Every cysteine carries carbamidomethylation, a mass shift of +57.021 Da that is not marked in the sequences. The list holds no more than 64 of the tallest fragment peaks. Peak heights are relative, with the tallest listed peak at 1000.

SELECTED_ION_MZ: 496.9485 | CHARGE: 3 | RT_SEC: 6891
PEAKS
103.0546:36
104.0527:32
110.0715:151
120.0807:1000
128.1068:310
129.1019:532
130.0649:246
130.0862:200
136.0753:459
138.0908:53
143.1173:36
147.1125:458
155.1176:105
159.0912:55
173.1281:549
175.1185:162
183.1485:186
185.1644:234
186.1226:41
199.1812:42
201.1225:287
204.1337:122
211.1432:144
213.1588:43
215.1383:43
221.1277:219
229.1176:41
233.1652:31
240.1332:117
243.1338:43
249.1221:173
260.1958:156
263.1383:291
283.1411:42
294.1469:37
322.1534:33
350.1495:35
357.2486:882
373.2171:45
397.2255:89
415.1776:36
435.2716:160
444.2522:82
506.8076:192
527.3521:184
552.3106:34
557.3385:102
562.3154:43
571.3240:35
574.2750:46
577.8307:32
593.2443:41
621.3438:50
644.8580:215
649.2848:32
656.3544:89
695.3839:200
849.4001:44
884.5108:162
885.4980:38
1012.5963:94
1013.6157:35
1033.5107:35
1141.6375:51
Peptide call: VTFEKDELGIPLK
Confidence: 99%
PTMs: none | Monoisotopic mass: 1487.8235 Da | Protein's organism: Homo sapiens | Neutral mass: 1487.824 Da | Order not shown by the fragments: D6-E7, G9-I10
Explained peaks:
  147.11 y1
  260.20 y2
  357.25 y3
  527.35 y5
  884.51 y8
  1012.60 y9
  506.81 y9++
  1141.64 y10
  571.32 y10++
  644.86 y11++
  695.38 y12++
  201.12 b2
  849.40 b7
  129.10 y1-H2O
  130.09 y1-NH3
  562.32 y10-H2O++
  173.13 a2
  183.15 int IP-CO
  211.14 int IP
  215.14 int EL-CO
  221.13 int TF-CO
  243.13 int EL
  249.12 int TF
  415.18 int DELG
  120.08 F immonium

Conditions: The origin of the sample is Homo sapiens. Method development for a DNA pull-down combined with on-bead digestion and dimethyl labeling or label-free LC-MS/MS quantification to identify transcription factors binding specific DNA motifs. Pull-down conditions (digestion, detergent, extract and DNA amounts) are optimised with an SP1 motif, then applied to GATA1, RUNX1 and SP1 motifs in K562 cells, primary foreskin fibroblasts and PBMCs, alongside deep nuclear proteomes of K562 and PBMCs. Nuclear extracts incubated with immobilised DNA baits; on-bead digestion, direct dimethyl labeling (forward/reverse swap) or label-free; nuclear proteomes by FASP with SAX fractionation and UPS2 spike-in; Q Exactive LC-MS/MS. Conditions of this sample: strain: K562; treatment: none (nuclear proteome); extract: nuclear extract, FASP digest; method: label-free, SAX fractionation; fraction: SAX pH 6. Fragmented using HCD.